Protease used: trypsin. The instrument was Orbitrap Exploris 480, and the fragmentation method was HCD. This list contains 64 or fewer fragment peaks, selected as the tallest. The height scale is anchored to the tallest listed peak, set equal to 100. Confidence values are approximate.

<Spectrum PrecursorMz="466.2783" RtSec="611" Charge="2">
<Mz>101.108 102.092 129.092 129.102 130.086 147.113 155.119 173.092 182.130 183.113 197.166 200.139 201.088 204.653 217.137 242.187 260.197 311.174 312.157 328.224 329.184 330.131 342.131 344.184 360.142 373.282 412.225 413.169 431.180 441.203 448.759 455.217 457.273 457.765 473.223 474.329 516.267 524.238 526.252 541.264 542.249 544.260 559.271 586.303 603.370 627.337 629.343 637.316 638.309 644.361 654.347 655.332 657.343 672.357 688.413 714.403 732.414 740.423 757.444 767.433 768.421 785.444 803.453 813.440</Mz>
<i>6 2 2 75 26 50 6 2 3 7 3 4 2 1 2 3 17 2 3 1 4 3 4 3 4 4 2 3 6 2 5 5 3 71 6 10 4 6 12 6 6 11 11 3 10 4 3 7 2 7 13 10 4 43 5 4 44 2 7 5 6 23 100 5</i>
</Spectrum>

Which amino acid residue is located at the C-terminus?
Lysine, K.

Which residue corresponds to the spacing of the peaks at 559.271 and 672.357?
A difference of 113.086 is observed; it matches leucine or isoleucine (L/I), residue mass 113.084.

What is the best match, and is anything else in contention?
KAEETLIK (almost certain)

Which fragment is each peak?
  101.11 a(1)+
  129.10 y(1)-H2O+
  130.09 y(1)-NH3+
  147.11 y(1)+
  173.09 int. AE-CO
  182.13 b(2)-H2O+
  183.11 b(2)-NH3+
  200.14 b(2)+
  201.09 int. AE
  242.19 y(2)-H2O+
  260.20 y(2)+
  311.17 b(3)-H2O+
  312.16 b(3)-NH3+
  328.22 int. TLI
  329.18 b(3)+
  330.13 int. AEE
  342.13 int. EET-H2O
  344.18 int. ETL
  360.14 int. EET
  373.28 y(3)+
  431.18 int. AEET
  441.20 b(4)-NH3+
  457.27 parent-H2O++
  457.77 parent-NH3++
  473.22 int. EETL
  474.33 y(4)+
  541.26 b(5)-H2O+
  542.25 b(5)-NH3+
  559.27 b(5)+
  603.37 y(5)+
  644.36 a(6)+
  654.35 b(6)-H2O+
  655.33 b(6)-NH3+
  672.36 b(6)+
  714.40 y(6)-H2O+
  732.41 y(6)+
  757.44 a(7)+
  767.43 b(7)-H2O+
  768.42 b(7)-NH3+
  785.44 b(7)+
  803.45 y(7)+

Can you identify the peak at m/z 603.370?
The ion y(5)+ gives the peak at m/z 603.370; it corresponds to the last 5 residues (ETLIK), charge 1+.